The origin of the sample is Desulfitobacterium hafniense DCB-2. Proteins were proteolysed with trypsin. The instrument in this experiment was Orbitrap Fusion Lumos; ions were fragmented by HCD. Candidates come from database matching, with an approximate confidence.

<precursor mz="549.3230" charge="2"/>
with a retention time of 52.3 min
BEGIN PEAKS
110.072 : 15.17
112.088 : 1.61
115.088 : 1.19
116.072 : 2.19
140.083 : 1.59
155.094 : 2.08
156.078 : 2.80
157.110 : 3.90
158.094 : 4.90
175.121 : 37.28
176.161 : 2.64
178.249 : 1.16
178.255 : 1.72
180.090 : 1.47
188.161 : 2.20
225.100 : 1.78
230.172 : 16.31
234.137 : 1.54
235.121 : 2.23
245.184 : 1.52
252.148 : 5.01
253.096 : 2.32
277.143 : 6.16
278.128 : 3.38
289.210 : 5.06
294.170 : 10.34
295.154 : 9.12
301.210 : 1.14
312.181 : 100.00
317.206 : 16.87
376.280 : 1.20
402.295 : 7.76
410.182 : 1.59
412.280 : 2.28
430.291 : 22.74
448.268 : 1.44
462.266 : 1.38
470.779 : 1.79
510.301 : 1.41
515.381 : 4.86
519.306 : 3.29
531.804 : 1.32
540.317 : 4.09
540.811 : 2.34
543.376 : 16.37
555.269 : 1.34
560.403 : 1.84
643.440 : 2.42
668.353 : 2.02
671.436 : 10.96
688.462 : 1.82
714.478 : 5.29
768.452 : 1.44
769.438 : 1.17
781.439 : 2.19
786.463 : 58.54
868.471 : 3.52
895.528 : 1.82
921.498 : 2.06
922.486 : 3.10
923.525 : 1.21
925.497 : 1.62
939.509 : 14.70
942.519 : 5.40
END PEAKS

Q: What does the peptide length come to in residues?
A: Peptide length = 7 residues.

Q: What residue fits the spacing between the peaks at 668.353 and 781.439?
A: With a residue mass of 113.084, leucine or isoleucine (L/I) matches the gap of 113.086.

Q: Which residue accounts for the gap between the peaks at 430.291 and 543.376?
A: Between the peaks lies a gap of 113.085, matching leucine or isoleucine (L/I), for which the residue mass is 113.084.

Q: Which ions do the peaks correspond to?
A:
y1: 175.121
y2: 312.181
y4: 555.269
y5: 668.353
y6: 781.439
b1: 317.206
b2: 430.291
b3: 543.376
b4: 671.436
b5: 786.463
b6: 923.525
b6^2: 462.266
y1-H2O: 157.110
y1-NH3: 158.094
y2-H2O: 294.170
y2-NH3: 295.154
y3-NH3: 410.182
b2-H2O: 412.280
b5-H2O: 768.452
b5-NH3: 769.438
a1: 289.210
a2: 402.295
a3: 515.381
a4: 643.440
a6: 895.528
precursor-H2O^2: 540.317
precursor-NH3^2: 540.811
internal-DH-CO: 225.100
internal-DH: 253.096
immonium H: 110.072
immonium R-NH3: 112.088
cleaved tag: 230.172

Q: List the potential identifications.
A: [TMT6plex]-SLIQDHR
Probability: 0.99

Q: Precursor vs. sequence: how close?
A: The m/z should be 549.3169 in theory, so the error is +11.2 ppm.

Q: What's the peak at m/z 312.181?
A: For m/z 312.181, the assignment is y2: the last 2 residues (HR), charge 1+.

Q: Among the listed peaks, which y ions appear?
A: y1, y2, y4, y5 and y6.